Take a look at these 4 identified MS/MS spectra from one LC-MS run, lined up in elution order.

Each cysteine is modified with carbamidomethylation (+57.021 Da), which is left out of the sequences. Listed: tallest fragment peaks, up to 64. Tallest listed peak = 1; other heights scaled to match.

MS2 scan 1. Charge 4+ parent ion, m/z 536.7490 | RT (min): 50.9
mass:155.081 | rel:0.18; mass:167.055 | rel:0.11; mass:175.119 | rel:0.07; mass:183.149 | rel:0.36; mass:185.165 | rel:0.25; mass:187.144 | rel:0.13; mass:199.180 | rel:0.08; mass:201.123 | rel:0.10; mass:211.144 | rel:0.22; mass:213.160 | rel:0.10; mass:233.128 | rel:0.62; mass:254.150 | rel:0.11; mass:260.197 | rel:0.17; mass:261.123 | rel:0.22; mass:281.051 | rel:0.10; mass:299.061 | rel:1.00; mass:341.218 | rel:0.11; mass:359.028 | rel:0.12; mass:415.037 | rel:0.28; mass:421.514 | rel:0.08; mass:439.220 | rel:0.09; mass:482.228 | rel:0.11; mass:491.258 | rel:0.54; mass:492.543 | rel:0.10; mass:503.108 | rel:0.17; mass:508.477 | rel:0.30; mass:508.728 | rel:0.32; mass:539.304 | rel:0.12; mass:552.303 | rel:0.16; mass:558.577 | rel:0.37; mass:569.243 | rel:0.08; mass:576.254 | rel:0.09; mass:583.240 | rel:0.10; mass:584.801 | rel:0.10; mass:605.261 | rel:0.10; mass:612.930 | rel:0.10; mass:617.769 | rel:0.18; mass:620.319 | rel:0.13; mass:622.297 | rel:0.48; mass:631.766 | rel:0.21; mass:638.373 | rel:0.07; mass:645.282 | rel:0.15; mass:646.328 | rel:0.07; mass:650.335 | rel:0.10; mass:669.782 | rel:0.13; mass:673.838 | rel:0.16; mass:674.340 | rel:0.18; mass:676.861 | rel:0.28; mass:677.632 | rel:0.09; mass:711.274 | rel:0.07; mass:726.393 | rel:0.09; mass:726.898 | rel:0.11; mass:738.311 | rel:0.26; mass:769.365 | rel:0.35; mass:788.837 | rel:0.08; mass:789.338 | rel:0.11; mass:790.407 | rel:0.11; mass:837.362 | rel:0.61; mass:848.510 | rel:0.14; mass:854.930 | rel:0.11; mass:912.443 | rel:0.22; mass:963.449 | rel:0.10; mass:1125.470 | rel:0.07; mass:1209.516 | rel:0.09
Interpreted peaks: 175.119 -> y1 | 183.149 -> a2 | 211.144 -> b2 | 482.228 -> y9^2+ | 491.258 -> y5 | 492.543 -> y13^3+ | 508.477 -> y18^4+ | 508.728 -> y18^4+ iso1 | 558.577 -> y15^3+ | 605.261 -> y11^2+ | 612.930 -> y16^3+ | 622.297 -> y6 | 645.282 -> y17^3+ | 669.782 -> y12^2+ | 677.632 -> y18^3+ | 711.274 -> internal PTHEMD | 738.311 -> y13^2+ | 769.365 -> y7 | 788.837 -> y14^2+ | 789.338 -> y14^2+ iso1 | 837.362 -> y15^2+ | 963.449 -> y9 | 1209.516 -> y11
Peptide candidates:
* LPPYPTHEMDGHFMGATSR (secure, 99%)
Modified residues: none; Theoretical neutral mass: 2142.9615 Da; Precursor error: +2.5 ppm; Bonds covered: 13 of 18; Protein match: Methylcytosine dioxygenase TET2 (TET2, Q6N021); Residues the ladder does not order: M9-D10, G11-H12, G15-S18

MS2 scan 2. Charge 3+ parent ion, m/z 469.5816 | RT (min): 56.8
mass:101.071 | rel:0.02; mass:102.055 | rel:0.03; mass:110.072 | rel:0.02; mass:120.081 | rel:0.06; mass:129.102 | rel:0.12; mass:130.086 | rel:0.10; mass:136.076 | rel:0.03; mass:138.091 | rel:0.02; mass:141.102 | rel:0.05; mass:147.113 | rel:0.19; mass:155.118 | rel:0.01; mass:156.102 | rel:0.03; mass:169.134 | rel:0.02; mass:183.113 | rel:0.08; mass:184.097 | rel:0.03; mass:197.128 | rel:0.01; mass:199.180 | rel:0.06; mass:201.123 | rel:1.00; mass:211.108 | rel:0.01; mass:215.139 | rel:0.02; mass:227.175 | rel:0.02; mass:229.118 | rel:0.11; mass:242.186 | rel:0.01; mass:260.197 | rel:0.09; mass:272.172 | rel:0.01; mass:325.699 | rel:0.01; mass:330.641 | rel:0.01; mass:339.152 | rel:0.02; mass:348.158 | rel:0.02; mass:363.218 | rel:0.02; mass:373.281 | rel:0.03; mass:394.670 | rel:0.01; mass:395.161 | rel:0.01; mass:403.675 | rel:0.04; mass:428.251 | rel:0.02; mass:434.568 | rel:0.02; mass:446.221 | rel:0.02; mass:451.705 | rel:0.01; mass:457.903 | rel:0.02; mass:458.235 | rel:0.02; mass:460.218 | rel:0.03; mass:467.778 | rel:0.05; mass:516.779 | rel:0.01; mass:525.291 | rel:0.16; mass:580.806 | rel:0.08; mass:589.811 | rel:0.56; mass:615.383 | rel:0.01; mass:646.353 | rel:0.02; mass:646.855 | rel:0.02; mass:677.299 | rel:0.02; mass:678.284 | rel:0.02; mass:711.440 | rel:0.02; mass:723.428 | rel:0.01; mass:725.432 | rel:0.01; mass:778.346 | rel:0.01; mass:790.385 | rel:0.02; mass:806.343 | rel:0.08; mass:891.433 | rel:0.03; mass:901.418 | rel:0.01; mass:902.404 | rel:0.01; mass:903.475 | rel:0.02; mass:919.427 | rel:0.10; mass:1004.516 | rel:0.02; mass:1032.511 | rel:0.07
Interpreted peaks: 101.071 -> Q immonium | 102.055 -> E immonium | 129.102 -> y1-H2O | 130.086 -> y1-NH3 | 136.076 -> Y immonium | 147.113 -> y1 | 199.180 -> internal LL-CO | 201.123 -> a2 | 211.108 -> b2-H2O | 227.175 -> internal LL | 229.118 -> b2 | 242.186 -> y2-H2O | 260.197 -> y2 | 373.281 -> y3 | 467.778 -> y7^2+ | 516.779 -> y8-NH3^2+ | 525.291 -> y8^2+ | 580.806 -> y9-H2O^2+ | 589.811 -> y9^2+ | 615.383 -> y5 | 646.353 -> y10^2+ | 646.855 -> y10^2+ iso1
Peptide candidates:
* DLEDRYNQLLK (secure, 99%)
Modified residues: none; Theoretical neutral mass: 1405.7201 Da; Precursor error: +2.0 ppm; Bonds covered: 8 of 10; Protein match: Girdin (CCDC88A, Q3V6T2); Residues the ladder does not order: R5-Y6, N7-Q8

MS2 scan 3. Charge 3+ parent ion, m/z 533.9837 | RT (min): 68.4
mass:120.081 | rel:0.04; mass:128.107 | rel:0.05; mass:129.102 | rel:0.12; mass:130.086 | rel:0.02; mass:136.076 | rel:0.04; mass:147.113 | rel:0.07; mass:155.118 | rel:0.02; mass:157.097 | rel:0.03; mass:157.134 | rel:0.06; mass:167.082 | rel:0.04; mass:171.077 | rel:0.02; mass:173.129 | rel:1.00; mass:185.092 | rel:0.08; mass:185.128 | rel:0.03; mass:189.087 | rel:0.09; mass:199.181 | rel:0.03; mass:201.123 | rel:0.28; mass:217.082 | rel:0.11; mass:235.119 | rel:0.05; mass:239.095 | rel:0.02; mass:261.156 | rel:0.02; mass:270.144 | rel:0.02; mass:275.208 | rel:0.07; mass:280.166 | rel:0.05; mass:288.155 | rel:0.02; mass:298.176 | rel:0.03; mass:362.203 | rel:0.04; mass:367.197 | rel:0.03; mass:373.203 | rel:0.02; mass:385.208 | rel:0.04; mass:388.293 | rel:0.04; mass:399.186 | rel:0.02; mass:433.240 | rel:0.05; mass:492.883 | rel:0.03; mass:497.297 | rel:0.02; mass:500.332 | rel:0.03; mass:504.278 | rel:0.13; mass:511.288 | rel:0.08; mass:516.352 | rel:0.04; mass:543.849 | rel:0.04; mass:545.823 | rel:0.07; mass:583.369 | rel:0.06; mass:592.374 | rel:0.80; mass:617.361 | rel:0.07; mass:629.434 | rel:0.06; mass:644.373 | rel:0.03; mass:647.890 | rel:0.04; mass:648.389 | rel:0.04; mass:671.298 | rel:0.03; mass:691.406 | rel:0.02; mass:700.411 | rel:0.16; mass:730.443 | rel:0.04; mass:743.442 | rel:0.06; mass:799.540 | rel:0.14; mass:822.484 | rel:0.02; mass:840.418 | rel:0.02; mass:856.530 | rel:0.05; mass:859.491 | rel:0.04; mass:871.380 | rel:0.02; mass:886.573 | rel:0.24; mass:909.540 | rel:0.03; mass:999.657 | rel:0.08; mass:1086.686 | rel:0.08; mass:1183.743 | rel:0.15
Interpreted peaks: 129.102 -> y1-H2O | 130.086 -> y1-NH3 | 147.113 -> y1 | 157.097 -> internal PS-CO | 167.082 -> internal PS-H2O | 173.129 -> a2 | 185.092 -> internal PS | 189.087 -> internal SE-CO | 201.123 -> b2 | 217.082 -> internal SE | 270.144 -> b3-H2O | 275.208 -> y2 | 280.166 -> internal PSL-H2O | 288.155 -> b3 | 298.176 -> internal PSL | 385.208 -> internal PSLS | 388.293 -> y3 | 399.186 -> b4-H2O | 500.332 -> y9^2+ | 516.352 -> y4 | 543.849 -> y10^2+ | 583.369 -> y11-H2O^2+ | 592.374 -> y11^2+ | 629.434 -> y5 | 647.890 -> y12-H2O^2+ | 648.389 -> y12-H2O^2+ iso1 | 691.406 -> y13-H2O^2+ | 700.411 -> y13^2+ | 799.540 -> y7 | 840.418 -> b9-H2O | 886.573 -> y8 | 999.657 -> y9 | 1086.686 -> y10 | 1183.743 -> y11
Peptide candidates:
* TVSEPSLSGLLQIKK (secure, 99%)
Modified residues: none; Theoretical neutral mass: 1598.9243 Da; Precursor error: +3.1 ppm; Bonds covered: 12 of 14; Protein match: Methylcytosine dioxygenase TET2 (TET2, Q6N021); Residues the ladder does not order: T1-V2, G9-L10

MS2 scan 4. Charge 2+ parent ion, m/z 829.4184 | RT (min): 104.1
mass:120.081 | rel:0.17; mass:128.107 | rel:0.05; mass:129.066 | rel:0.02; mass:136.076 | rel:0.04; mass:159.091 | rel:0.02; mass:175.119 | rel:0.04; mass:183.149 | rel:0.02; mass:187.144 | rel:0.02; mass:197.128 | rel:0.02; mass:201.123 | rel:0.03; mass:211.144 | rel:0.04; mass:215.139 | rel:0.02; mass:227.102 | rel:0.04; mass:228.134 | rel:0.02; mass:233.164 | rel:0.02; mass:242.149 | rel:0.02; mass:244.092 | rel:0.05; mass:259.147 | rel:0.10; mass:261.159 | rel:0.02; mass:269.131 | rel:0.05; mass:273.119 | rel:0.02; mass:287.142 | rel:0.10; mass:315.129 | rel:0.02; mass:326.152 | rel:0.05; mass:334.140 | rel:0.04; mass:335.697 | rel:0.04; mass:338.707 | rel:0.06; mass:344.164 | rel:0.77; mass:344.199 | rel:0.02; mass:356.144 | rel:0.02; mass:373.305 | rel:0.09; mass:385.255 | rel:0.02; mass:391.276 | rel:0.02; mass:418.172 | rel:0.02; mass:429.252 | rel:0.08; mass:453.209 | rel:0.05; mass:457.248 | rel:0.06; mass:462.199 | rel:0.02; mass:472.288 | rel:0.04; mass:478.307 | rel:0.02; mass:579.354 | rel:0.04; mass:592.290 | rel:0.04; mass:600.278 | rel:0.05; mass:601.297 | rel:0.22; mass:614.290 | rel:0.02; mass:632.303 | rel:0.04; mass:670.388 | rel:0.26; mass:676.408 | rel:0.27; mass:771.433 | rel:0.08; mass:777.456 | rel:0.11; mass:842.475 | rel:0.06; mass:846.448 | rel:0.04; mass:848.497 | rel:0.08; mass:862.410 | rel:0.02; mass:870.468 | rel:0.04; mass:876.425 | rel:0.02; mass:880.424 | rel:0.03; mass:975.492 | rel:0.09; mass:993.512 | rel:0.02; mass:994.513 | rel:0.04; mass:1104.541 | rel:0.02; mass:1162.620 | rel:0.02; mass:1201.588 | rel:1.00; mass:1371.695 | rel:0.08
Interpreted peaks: 128.107 -> a1 | 175.119 -> y1 | 183.149 -> internal IP-CO | 211.144 -> internal IP | 227.102 -> internal PE | 259.147 -> a2 | 269.131 -> b2-H2O | 287.142 -> b2 | 326.152 -> b3-H2O | 344.164 -> b3 | 356.144 -> internal PEE | 429.252 -> a4 | 457.248 -> b4 | 592.290 -> y10-H2O^2+ | 601.297 -> y10^2+ | 846.448 -> y7 | 975.492 -> y8 | 1104.541 -> y9 | 1201.588 -> y10 | 1371.695 -> y12
Peptide candidates:
* [+42.0106]-IMGIPEEEQMGLLR (secure, 99%)
Modified residues: acetylation on the N-terminus; Theoretical neutral mass: 1656.8215 Da; Precursor error: +0.4 ppm; Bonds covered: 7 of 13; Protein match: Myosin-9 (MYH9, P35579); Residues the ladder does not order: I1-M2, E8-L13

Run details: The sample was sourced from Homo sapiens. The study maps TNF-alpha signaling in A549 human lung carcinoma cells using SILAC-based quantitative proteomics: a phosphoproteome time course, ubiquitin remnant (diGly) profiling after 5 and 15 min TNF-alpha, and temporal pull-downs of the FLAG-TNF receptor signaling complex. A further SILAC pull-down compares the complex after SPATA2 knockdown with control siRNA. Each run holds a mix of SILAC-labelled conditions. The sample: strain: A549; material: cells; treatment: TNF-alpha; extract: FLAG-TNF receptor complex pull-down, in-gel digestion; method: SILAC labelling; fraction: 1. The digesting enzyme was trypsin. Fragmentation = HCD.